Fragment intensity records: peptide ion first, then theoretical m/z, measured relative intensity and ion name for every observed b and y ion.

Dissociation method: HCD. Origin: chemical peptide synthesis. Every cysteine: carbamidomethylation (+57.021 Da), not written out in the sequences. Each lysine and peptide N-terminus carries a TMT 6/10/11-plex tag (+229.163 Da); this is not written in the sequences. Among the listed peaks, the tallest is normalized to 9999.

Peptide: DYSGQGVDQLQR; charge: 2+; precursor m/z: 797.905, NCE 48
(175.119, 6498) (y1), (303.178, 1300) (y2), (345.197, 9999) (b1), (416.262, 800) (y3), (508.260, 2600) (b2), (544.320, 4499) (y4), (595.292, 2500) (b3), (652.314, 2300) (b4)
(659.347, 300) (y5), (780.373, 2199) (b5), (815.437, 300) (y7), (837.394, 2800) (b6), (936.462, 300) (b7), (1000.517, 200) (y9), (1051.489, 900) (b8), (1087.549, 100) (y10)
(1250.612, 400) (y11)

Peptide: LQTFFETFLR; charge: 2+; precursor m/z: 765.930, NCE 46
(175.119, 9999) (y1), (288.203, 1200) (y2), (343.254, 5800) (b1), (435.271, 1100) (y3), (471.313, 5898) (b2), (536.319, 2800) (y4), (572.361, 6498) (b3), (665.362, 500) (y5)
(719.429, 5600) (b4), (812.430, 600) (y6), (866.497, 2400) (b5), (959.499, 500) (y7), (995.540, 1899) (b6), (1060.546, 400) (y8), (1096.588, 400) (b7), (1188.605, 400) (y9)

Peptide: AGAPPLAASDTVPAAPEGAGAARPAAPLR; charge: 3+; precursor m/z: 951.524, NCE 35
(175.119, 3000) (y1), (288.203, 200) (y2), (301.207, 1700) (b1), (312.695, 200) (y6(2+)), (358.229, 2600) (b2), (385.256, 800) (y3), (429.266, 9799) (b3), (456.293, 300) (y4)
(461.783, 200) (y9(2+)), (490.293, 200) (y10(2+)), (525.812, 200) (y11(2+)), (526.319, 1400) (b4), (527.330, 300) (y5), (554.323, 3501) (y12(2+)), (624.383, 2600) (y6), (667.370, 2099) (y14(2+))
(702.889, 1200) (y15(2+)), (736.456, 2199) (b6), (738.408, 200) (y16(2+)), (786.934, 7299) (y17(2+)), (807.493, 2400) (b7), (836.468, 1500) (y18(2+)), (878.530, 1500) (b8), (886.992, 8700) (y19(2+))
(944.505, 800) (y20(2+)), (965.562, 400) (b9), (988.021, 1400) (y21(2+)), (1023.540, 1800) (y22(2+)), (1059.059, 1600) (y23(2+)), (1080.589, 2800) (b10), (1107.638, 1000) (y12), (1115.095, 700) (b23(2+))
(1115.601, 1100) (y24(2+)), (1164.127, 3100) (y25(2+)), (1181.636, 1300) (b11), (1212.653, 9999) (y26(2+)), (1236.681, 300) (y13), (1248.172, 700) (y27(2+)), (1276.683, 2199) (y28(2+)), (1280.705, 1999) (b12)
(1283.185, 200) (b27(2+)), (1333.734, 1500) (y14), (1339.727, 1300) (b28(2+)), (1404.771, 200) (y15), (1475.808, 300) (y16), (1519.832, 300) (b15), (1572.860, 1700) (y17), (1772.977, 200) (y19)

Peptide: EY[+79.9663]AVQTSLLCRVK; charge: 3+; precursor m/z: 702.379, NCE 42
(359.213, 3000) (b1), (376.276, 9999) (y1), (396.242, 700) (y4(2+)), (452.784, 400) (y5(2+)), (475.344, 3401) (y2), (509.326, 600) (y6(2+)), (552.842, 700) (y7(2+)), (602.242, 1800) (b2)
(603.366, 1000) (y8(2+)), (667.395, 800) (y9(2+)), (673.280, 4199) (b3), (716.929, 500) (y10(2+)), (752.448, 500) (y11(2+)), (772.348, 4199) (b4), (791.476, 800) (y4), (873.962, 500) (y12(2+))
(900.407, 1600) (b5), (904.560, 600) (y5), (1017.644, 500) (y6), (1104.676, 700) (y7), (1205.724, 1000) (y8), (1333.782, 1200) (y9), (1432.851, 500) (y10)

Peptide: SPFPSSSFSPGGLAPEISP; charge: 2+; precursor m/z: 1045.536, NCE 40
(116.071, 3100) (y1), (203.103, 2700) (y2), (316.187, 300) (y3), (317.202, 5600) (b1), (445.229, 200) (y4), (542.282, 800) (y5), (561.323, 9999) (b3), (658.376, 200) (b4)
(745.408, 2099) (b5), (832.440, 2099) (b6), (919.472, 3300) (b7), (1066.541, 2900) (b8), (1153.573, 4499) (b9), (1307.647, 300) (b11), (1364.668, 1899) (b12), (1477.752, 900) (b13)
(1548.790, 300) (b14)

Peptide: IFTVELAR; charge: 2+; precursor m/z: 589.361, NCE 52
(175.119, 9999) (y1), (246.156, 1200) (y2), (343.254, 5698) (b1), (359.240, 2199) (y3), (418.237, 100) (y7(2+)), (488.283, 400) (y4), (490.323, 4099) (b2), (587.351, 400) (y5)
(591.370, 5200) (b3), (688.399, 300) (y6), (690.439, 1300) (b4), (819.481, 800) (b5), (835.467, 300) (y7)

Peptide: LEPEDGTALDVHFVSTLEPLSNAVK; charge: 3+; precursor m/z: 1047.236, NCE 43
(343.254, 3300) (b1), (376.276, 6201) (y1), (472.297, 9999) (b2), (475.344, 2800) (y2), (546.381, 2199) (y3), (660.424, 1500) (y4), (698.392, 2400) (b4), (747.456, 2300) (y5)
(753.885, 1999) (b12(2+)), (813.419, 5898) (b5), (827.420, 500) (b13(2+)), (860.540, 500) (y6), (870.441, 1600) (b6), (876.954, 300) (b14(2+)), (957.593, 4199) (y7), (971.488, 2300) (b7)
(1042.525, 2600) (b8), (1086.636, 600) (y8), (1155.609, 900) (b9), (1199.720, 500) (y9), (1270.636, 7900) (b10), (1300.767, 200) (y10), (1369.705, 3100) (b11), (1387.799, 400) (y11)
(1486.868, 200) (y12)

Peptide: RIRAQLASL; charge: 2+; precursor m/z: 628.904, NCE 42
(132.102, 4772) (y1), (219.134, 9999) (y2), (290.171, 909) (y3), (363.750, 2954) (b4(2+)), (386.271, 4091) (b1), (427.780, 5908) (b5(2+)), (484.322, 4545) (b6(2+)), (519.840, 4318) (b7(2+))
(563.356, 4318) (b8(2+)), (726.494, 909) (b4), (758.452, 2500) (y7), (871.536, 3635) (y8)

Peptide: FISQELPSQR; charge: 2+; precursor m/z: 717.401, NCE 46
(175.119, 9999) (y1), (303.178, 1100) (y2), (377.239, 8598) (b1), (390.210, 500) (y3), (487.262, 2900) (y4), (490.323, 4099) (b2), (577.355, 3401) (b3), (600.346, 2300) (y5)
(705.413, 3601) (b4), (729.389, 300) (y6), (834.456, 3501) (b5), (857.448, 200) (y7), (944.480, 900) (y8), (947.540, 200) (b6), (1057.564, 400) (y9)

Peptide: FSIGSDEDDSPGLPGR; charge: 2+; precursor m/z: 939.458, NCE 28
(175.119, 1000) (y1), (329.193, 1700) (y3), (377.239, 2099) (b1), (464.271, 1300) (b2), (577.355, 1500) (b3), (596.352, 1300) (y6), (634.376, 600) (b4), (683.383, 9999) (y7)
(798.410, 2700) (y8), (836.435, 2199) (b6), (913.437, 600) (y9), (965.478, 1000) (b7), (1042.480, 1800) (y10), (1080.505, 1999) (b8), (1195.532, 6201) (b9), (1282.564, 700) (b10)
(1301.560, 1100) (y13), (1414.645, 500) (y14), (1501.677, 900) (y15), (1549.722, 1200) (b13)

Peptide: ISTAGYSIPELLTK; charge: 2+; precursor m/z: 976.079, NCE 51
(343.254, 9999) (b1), (376.276, 3899) (y1), (430.286, 7997) (b2), (477.323, 3000) (y2), (531.334, 6201) (b3), (590.407, 1000) (y3), (602.371, 4899) (b4), (659.393, 8700) (b5)
(703.492, 400) (y4), (822.456, 2800) (b6), (909.488, 1600) (b7), (929.587, 300) (y6), (1022.572, 100) (b8)

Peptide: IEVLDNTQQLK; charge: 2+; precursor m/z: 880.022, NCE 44
(343.254, 4199) (b1), (376.276, 4099) (y1), (472.297, 9999) (b2), (489.360, 1600) (y2), (571.365, 3798) (b3), (617.418, 900) (y3), (644.377, 300) (y9(2+)), (684.449, 1899) (b4)
(799.476, 3300) (b5), (913.519, 1200) (b6), (1014.567, 900) (b7), (1142.625, 400) (b8)